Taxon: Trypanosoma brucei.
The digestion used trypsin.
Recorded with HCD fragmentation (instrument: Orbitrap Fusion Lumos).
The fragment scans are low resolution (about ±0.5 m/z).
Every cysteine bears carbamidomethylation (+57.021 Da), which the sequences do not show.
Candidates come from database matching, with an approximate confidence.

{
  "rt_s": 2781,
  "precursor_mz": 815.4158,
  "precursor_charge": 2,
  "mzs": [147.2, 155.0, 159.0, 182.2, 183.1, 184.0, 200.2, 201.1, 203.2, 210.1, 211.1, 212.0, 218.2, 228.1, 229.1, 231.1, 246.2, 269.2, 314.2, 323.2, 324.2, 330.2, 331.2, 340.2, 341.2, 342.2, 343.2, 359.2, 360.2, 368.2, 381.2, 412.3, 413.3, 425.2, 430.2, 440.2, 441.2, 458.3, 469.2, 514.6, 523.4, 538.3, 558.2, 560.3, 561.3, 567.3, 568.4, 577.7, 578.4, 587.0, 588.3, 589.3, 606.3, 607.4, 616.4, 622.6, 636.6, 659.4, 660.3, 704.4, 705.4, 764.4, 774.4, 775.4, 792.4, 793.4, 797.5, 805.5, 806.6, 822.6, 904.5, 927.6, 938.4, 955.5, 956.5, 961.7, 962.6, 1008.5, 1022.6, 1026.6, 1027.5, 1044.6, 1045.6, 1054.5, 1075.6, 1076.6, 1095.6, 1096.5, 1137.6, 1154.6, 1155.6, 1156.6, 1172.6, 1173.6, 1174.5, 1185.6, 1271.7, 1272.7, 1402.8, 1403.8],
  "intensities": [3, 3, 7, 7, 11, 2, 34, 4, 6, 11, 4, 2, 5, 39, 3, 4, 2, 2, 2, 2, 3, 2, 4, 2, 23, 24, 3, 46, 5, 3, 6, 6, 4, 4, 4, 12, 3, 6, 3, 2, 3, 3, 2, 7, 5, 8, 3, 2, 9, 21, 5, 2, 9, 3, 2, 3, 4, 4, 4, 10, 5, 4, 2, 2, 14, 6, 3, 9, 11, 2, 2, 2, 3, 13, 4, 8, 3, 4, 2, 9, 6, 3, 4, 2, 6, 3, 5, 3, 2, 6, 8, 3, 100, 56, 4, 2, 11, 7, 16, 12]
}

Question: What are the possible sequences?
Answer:
  QVMVPNGVTHWYAK (confidence 99%)

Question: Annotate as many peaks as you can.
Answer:
mz,ion
1172.6,y10
1173.6,y10 13C
359.2,b3
228.1,b2
200.2,a2
342.2,b3-NH3
341.2,b3-H2O
587.0,y10 2+
1402.8,y12
1403.8,y12 13C
440.2,b4-H2O
210.1,b2-H2O
806.6,p-H2O 2+
1271.7,y11
704.4,y5
805.5,y6
961.7,y8
567.3,y4
1155.6,y10-NH3
1272.7,y11 13C
1075.6,y9
458.3,b4
1154.6,y10-H2O
381.2,y3
360.2,b3 13C
705.4,y5 13C
218.2,y2
331.2,a3
430.2,a4
1045.6,b10-H2O
147.2,y1
962.6,y8 13C
1156.6,y10-NH3 13C
797.5,a8
1076.6,y9 13C
568.4,y4 13C
904.5,y7